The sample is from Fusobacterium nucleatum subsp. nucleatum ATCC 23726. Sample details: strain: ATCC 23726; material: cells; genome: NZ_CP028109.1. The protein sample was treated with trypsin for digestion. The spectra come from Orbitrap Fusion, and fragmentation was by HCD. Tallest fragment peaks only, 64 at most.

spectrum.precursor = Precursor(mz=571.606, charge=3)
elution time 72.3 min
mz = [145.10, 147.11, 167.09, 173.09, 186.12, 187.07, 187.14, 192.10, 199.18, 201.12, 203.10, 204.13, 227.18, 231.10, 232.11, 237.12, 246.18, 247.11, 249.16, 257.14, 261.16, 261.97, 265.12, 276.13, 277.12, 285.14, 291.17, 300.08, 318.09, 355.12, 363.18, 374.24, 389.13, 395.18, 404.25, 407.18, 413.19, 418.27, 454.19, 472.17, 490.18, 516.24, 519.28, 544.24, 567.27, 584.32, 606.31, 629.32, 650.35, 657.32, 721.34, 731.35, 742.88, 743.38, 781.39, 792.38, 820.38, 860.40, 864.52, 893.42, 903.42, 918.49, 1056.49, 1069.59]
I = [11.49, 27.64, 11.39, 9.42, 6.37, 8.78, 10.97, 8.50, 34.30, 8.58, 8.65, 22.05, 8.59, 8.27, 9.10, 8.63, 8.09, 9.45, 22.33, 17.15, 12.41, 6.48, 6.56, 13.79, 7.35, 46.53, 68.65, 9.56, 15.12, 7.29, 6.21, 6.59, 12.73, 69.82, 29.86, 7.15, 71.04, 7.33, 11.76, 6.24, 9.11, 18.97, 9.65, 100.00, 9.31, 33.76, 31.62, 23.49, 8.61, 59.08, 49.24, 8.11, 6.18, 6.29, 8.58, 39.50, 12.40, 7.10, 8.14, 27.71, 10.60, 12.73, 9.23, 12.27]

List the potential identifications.
HFQMIYTADSDISGK
Confidence: confident

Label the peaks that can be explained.
145.10 internal TA-CO, 147.11 y(1), 173.09 internal TA, 186.12 y(2)-H2O, 187.07 internal AD, 201.12 internal IS, 204.13 y(2), 237.12 internal YT-CO, 247.11 internal YT-H2O, 257.14 a(2), 265.12 internal YT, 276.13 internal FQ, 285.14 b(2), 291.17 y(3), 300.08 internal DSD-H2O, 318.09 internal DSD, 389.13 internal ADSD, 395.18 b(3)-H2O, 404.25 y(4), 407.18 internal FQM, 413.19 b(3), 516.24 a(4), 519.28 y(5), 544.24 b(4), 606.31 y(6), 629.32 a(5), 657.32 b(5), 721.34 y(7), 792.38 y(8), 820.38 b(6), 893.42 y(9), 903.42 b(7)-H2O, 1056.49 y(10)

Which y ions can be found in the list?
y1, y2, y3, y4, y5, y6, y7, y8, y9 and y10.